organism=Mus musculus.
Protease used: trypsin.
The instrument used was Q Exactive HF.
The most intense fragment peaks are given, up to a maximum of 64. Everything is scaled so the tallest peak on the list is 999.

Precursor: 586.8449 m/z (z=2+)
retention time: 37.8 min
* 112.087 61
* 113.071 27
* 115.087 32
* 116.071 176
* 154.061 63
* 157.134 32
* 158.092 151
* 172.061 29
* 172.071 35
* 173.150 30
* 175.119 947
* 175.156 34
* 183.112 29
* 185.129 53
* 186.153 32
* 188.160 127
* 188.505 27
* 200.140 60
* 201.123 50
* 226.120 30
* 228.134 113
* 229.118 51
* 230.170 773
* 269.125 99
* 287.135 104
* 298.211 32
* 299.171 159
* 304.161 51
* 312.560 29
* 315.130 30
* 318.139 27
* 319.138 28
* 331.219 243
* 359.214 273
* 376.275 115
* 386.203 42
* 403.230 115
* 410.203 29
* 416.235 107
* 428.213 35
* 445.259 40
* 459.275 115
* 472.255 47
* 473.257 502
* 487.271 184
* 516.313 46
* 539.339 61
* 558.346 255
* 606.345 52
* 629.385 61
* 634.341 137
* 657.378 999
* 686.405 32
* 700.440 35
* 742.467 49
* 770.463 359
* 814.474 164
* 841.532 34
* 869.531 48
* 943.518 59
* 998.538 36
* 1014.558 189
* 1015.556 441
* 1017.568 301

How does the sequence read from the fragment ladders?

Precursor: m/z 586.8449; charge: 2+; neutral mass: 1171.675 Da.

y ions read from the C-terminal end; the starting point is water plus a proton (19.018):
y1 175.119: +156.101 = R
y2 304.161: +129.042 = E
y3 403.230: +99.069 = V
y4 516.313: +113.083 = L/I
y6 700.440: +184.127 = a mass that would fit A + L/I
y7 814.474: +114.034 = N
Final y -> MH+: 358.21 = E with the terminal +229.16

b ladder (N-terminus first), start = proton (1.007):
b1 359.214: +358.207 = E with the terminal +229.16
b2 473.257: +114.043 = N
b4 657.378: +184.121 = a mass that would fit A + L/I
b5 770.463: +113.085 = L/I
b6 869.531: +99.068 = V
From: last b ion; to: whole peptide (MH+ - H2O); difference: 285.14 = a mass that would fit E + R, or V + W

What the steps support is (tmt)-EN[184.121 Da]LVER; they leave the rest open. Read L as L or I.

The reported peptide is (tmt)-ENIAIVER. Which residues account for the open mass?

184.121: IA, 184.121 by calculation
Peptide mass: 1171.676 Da (calculated).

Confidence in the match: 99%
Assigned peaks: 175.12 is y1 +R, 304.16 is y2 +E, 403.23 is y3 +V, 516.31 is y4 +I, 700.44 is y6 +IA, 814.47 is y7 +N, 359.21 is b1 +(tmt)-E, 473.26 is b2 +N, 657.38 is b4 +IA, 770.46 is b5 +I, 869.53 is b6 +V, 158.09 is y1-NH3, 287.14 is y2-NH3, 386.20 is y3-NH3, 331.22 is a1, 445.26 is a2, 558.35 is a3, 629.39 is a4, 742.47 is a5, 841.53 is a6, 157.13 is internal IA-CO, 185.13 is internal IA, 200.14 is internal NI-CO, 201.12 is internal VE-CO, 228.13 is internal NI, 229.12 is internal VE, 298.21 is internal IAI, 299.17 is internal NIA, 112.09 is R-NH3 immonium, 230.17 is cleaved tag